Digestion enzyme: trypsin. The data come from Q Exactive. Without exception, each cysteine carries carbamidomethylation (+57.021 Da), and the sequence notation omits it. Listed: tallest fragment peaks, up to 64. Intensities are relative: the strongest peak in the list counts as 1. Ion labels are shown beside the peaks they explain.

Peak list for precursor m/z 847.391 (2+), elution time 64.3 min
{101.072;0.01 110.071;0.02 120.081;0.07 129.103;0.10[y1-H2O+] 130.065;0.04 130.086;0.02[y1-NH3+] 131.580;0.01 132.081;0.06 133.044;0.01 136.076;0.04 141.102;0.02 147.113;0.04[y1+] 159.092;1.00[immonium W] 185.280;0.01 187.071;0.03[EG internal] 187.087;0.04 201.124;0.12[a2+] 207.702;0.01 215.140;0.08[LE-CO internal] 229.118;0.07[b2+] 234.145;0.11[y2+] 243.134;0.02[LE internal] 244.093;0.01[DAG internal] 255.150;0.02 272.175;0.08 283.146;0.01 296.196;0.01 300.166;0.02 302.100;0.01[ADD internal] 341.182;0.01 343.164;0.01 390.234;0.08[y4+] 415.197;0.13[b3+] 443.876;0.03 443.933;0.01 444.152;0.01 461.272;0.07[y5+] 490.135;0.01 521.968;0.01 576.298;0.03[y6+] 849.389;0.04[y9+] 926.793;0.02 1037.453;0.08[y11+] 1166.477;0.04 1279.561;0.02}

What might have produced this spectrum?
DLWLEGMSADDAGVSK [99%]